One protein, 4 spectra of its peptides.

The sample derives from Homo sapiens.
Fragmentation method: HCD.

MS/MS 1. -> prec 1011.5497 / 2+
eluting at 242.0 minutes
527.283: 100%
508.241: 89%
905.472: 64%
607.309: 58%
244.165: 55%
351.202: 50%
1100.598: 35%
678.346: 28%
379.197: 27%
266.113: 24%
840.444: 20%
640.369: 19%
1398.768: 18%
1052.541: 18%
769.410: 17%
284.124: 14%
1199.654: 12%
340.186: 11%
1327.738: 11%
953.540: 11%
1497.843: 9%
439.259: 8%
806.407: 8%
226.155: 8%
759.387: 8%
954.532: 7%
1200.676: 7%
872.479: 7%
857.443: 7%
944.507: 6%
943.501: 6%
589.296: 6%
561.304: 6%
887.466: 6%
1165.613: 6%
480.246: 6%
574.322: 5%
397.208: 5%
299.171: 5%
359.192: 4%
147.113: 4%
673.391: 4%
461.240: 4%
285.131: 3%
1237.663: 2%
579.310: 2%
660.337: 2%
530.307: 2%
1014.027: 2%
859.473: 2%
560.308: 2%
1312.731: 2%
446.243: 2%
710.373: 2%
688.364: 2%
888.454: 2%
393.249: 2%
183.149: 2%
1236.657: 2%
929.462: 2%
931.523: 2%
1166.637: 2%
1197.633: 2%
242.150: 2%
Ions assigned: y1 +K = 147.11; y2 +P = 244.17; y3 +D = 359.19; y5 +PA = 527.28; y6 +I = 640.37; y7 +E = 769.41; y8 +A = 840.44; y9 +L = 953.54; y10 +F = 1100.60; y11 +V = 1199.65; y12 +Q = 1327.74; y13 +A = 1398.77; y14 +V = 1497.84; y2-H2O = 226.16; b3-NH3 = 266.11; b4-NH3 = 379.20; b5-NH3 = 508.24; b6-NH3 = 607.31; b7-NH3 = 678.35; b8-NH3 = 806.41; b9-NH3 = 905.47; b10-NH3 = 1052.54; b11-NH3 = 1165.61; b12-NH3 = 1236.66; int(PAD) = 284.12; int(VAQ) = 299.17; int(PLE) = 340.19; int(GPLE) = 397.21; int(PLEV) = 439.26; int(AQVF) = 446.24; int(FLAE) = 461.24; b12-NH3 isotope = 1237.66
Candidate peptides:
  QGPLEVAQVFLAEIPADPK (99%)

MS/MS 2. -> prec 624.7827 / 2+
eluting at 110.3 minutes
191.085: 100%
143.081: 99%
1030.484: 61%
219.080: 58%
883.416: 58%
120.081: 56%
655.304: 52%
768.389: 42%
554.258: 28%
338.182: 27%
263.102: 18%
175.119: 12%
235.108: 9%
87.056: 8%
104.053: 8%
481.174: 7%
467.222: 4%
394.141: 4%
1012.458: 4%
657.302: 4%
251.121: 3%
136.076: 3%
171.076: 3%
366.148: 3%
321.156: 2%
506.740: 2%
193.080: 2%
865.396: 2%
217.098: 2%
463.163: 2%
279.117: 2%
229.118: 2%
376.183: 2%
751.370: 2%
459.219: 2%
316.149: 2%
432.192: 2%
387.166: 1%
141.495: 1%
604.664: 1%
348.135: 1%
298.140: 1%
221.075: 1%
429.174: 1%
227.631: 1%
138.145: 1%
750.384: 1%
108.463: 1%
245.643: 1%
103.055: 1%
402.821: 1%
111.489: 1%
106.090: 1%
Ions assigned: y1 +R = 175.12; y2 +Y = 338.18; y3 +E = 467.22; y4 +S = 554.26; y5 +T = 655.30; y6 +L = 768.39; y7 +D = 883.42; y8 +F = 1030.48; b2 +SM = 219.08; b3 +F = 366.15; b4 +D = 481.17; y2-NH3 = 321.16; y6-H2O = 750.38; y6-NH3++ = 376.18; y8-H2O++ = 506.74; b3-H2O = 348.14; b4-H2O = 463.16; a2 = 191.09; int(DL) = 229.12; int(FD-CO) = 235.11; int(MF-CO) = 251.12; int(FD) = 263.10; int(MF) = 279.12; int(MFD) = 394.14; immonium M = 104.05; immonium F = 120.08; immonium Y = 136.08
Candidate peptides:
  SMFDLTSEYR (99%)

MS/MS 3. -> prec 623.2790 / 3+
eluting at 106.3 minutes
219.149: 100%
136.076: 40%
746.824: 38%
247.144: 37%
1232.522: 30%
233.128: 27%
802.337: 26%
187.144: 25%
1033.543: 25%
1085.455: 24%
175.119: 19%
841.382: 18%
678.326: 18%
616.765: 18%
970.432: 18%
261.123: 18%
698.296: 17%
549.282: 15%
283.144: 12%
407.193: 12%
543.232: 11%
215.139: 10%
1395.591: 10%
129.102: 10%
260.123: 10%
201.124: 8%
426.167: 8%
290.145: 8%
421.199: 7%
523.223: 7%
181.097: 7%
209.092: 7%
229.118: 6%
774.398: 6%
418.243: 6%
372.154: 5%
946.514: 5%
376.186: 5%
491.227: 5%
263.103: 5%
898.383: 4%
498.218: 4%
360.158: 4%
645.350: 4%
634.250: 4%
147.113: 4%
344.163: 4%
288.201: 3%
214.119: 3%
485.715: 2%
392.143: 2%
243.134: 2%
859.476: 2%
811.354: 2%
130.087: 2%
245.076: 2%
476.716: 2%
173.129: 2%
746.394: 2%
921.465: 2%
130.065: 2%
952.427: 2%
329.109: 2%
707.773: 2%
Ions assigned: y1 +R = 175.12; y2 +D = 290.15; y3 +K = 418.24; y4 +M = 549.28; y5 +E = 678.33; y6 +Y = 841.38; y6++ = 421.20; y7 +E = 970.43; y7++ = 485.72; y8 +D = 1085.46; y8++ = 543.23; y9 +F = 1232.52; y9++ = 616.77; y10 +Y = 1395.59; y10++ = 698.30; y11++ +P = 746.82; y11+++ = 498.22; y12++ +E = 811.35; b2 +FV = 247.14; b3 +E = 376.19; b7 = 898.38; y7-H2O = 952.43; y7-H2O++ = 476.72; y12-H2O++ = 802.34; a2 = 219.15; int(VE-CO) = 201.12; int(VE) = 229.12; int(PY-CO) = 233.13; int(DE) = 245.08; int(PY) = 261.12; int(FD) = 263.10; int(FDE) = 392.14; int(YFD) = 426.17; immonium Y = 136.08
Candidate peptides:
  FVEPYFDEYEMKDR (99%)

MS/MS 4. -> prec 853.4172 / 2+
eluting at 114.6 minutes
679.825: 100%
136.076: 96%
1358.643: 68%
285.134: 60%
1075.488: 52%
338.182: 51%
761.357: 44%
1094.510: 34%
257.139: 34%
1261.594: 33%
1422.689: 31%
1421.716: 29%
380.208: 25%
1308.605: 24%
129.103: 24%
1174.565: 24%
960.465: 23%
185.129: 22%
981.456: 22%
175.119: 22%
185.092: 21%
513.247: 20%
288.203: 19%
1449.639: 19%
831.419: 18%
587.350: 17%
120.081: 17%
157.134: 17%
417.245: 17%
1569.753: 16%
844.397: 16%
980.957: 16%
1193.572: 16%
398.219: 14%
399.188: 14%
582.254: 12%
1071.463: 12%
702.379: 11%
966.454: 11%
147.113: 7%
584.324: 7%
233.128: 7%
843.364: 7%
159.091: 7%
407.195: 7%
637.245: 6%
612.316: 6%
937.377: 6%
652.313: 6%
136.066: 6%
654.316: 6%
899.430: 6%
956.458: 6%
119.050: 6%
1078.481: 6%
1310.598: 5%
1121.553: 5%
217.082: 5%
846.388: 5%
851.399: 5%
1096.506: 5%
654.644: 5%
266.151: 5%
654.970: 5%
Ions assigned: y1 +R = 175.12; y2 +I = 288.20; y3 +E = 417.25; y5 +AV = 587.35; y6 +D = 702.38; y7 +E = 831.42; y8 +E = 960.47; y9 +D = 1075.49; y10 +V = 1174.57; y11 +S = 1261.59; y12 +P = 1358.64; y12++ = 679.83; y13++ +Y = 761.36; b2 +AL = 185.13; a2 = 157.13; int(PS) = 185.09; int(PSVD) = 399.19; immonium Y = 136.08
Candidate peptides:
  ALYPSVDEEDAVEIR (99%)

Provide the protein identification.
Dedicator of cytokinesis protein 8 (DOCK8, Q8NF50).